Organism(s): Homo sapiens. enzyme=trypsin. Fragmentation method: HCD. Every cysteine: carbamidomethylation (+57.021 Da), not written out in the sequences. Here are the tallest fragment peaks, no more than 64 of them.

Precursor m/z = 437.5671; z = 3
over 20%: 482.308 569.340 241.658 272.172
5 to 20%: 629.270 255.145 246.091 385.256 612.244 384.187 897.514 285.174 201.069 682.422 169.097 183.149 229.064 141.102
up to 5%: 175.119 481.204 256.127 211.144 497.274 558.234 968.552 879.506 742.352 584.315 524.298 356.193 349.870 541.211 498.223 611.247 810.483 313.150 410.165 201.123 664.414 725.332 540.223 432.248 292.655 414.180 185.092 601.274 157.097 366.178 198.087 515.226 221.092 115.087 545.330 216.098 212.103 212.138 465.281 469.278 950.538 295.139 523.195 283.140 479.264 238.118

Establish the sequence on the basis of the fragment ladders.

For precursor m/z 437.5671 and charge 3+: neutral mass 1309.679 Da.

Starting from water plus a proton (19.018), the y series reads from the C-terminus:
y1 175.119: +156.101 = R
y2 272.172: +97.053 = P
y3 385.256: +113.084 = L/I
y4 482.308: +97.052 = P
y5 569.340: +87.032 = S
y6 682.422: +113.082 = L/I
y? 810.483: +128.061 = a gap, perhaps Q, or A + G
y? 897.514: +87.031 = S
y? 968.552: +71.038 = A
Delta (MH+ - last y): 342.13 = a gap, not read here

Beginning at a proton (1.007), read the b ions from the N-terminus:
b2 246.091: +245.084 = a gap, perhaps M + N
b4 414.180: +168.089 = a gap, perhaps A + P
b6 558.234: +144.054 = a gap, perhaps G + S
b7 629.270: +71.036 = A
b8 742.352: +113.082 = L/I

b 246.091 plus y 968.552 differs from the neutral mass plus two protons by 97.05 = P
b 558.234 plus y 810.483 differs from the neutral mass plus two protons by 57.02 = G

These singly charged ions give only part of the sequence: [gap 245.084]PASGALSPLPR. Any L could be I.

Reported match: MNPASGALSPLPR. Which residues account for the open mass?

The gap of 245.084 is MN, calculated 245.083.
The whole peptide comes to 1309.681 Da, against 1309.679 measured.

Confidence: 0.99
What each peak is: 175.119 = y1 | 272.172 = y2 | 385.256 = y3 | 482.308 = y4 | 241.658 = y4 2+ | 569.340 = y5 | 285.174 = y5 2+ | 682.422 = y6 | 810.483 = y8 | 897.514 = y9 | 968.552 = y10 | 246.091 = b2 | 414.180 = b4 | 558.234 = b6 | 629.270 = b7 | 742.352 = b8 | 255.145 = y2-NH3 | 465.281 = y4-NH3 | 664.414 = y6-H2O | 879.506 = y9-H2O | 950.538 = y10-H2O | 524.298 = y11-H2O 2+ | 229.064 = b2-NH3 | 540.223 = b6-H2O | 541.211 = b6-NH3 | 612.244 = b7-NH3 | 725.332 = b8-NH3 | 601.274 = a7 | 141.102 = int. PA-CO | 157.097 = int. SP-CO | 169.097 = int. PA | 183.149 = int. PL-CO | 185.092 = int. SP | 198.087 = int. ASG-H2O | 201.123 = int. LS | 211.144 = int. PL | 212.103 = int. NP | 216.098 = int. ASG | 238.118 = int. PAS-H2O | 256.127 = int. PAS | 283.140 = int. NPA | 313.150 = int. PASG | 384.187 = int. PASGA | 497.274 = int. PASGAL